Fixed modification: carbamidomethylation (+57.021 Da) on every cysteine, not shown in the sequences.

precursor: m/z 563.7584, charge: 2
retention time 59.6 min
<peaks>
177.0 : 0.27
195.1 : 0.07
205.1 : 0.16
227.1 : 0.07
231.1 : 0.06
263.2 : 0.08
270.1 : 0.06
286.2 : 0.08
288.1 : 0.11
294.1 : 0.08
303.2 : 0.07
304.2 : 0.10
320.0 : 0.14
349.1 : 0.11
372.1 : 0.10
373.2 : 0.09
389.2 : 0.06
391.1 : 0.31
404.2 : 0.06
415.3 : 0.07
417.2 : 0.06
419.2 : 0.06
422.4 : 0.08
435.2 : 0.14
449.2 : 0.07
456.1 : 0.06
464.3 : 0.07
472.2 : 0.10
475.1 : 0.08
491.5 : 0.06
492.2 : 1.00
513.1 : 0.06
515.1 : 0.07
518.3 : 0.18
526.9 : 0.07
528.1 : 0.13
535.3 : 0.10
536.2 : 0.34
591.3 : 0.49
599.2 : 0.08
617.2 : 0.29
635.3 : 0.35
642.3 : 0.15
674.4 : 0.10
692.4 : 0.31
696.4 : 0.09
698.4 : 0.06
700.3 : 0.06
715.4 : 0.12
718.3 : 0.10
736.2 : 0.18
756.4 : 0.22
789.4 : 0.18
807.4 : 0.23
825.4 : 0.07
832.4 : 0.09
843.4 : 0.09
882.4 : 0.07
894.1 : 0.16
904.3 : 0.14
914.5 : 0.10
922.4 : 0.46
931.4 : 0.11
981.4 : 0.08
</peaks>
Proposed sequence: GFDDTVTSER [0.99]
Mods: none
Formula: C46H71N13O20
Calculated mass: 1125.4938 Da
Share of listed intensity explained: 56%
Cleavages seen: 8 of 9
Observed mass: 1125.502 Da
Annotated peaks:
m/z 177.0: a2
m/z 205.1: b2
m/z 286.2: y2-H2O
m/z 304.2: y2
m/z 320.0: b3
m/z 391.1: y3
m/z 404.2: y7²⁺
m/z 417.2: b4-H2O
m/z 435.2: b4
m/z 492.2: y4
m/z 535.3: y9²⁺
m/z 536.2: b5
m/z 591.3: y5
m/z 617.2: b6-H2O
m/z 635.3: b6
m/z 692.4: y6
m/z 718.3: b7-H2O
m/z 736.2: b7
m/z 807.4: y7
m/z 922.4: y8

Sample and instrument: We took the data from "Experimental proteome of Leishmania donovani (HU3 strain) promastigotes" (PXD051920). The sample material stems from Leishmania donovani. Recorded for this sample: strain: HU3; material: promastigote cells; time: mid-logarithmic growth phase; medium: RPMI with 10% fetal bovine serum and hemin. The protease here was trypsin. Data acquired on LTQ Orbitrap Velos. Fragment m/z values are accurate only to about 0.5.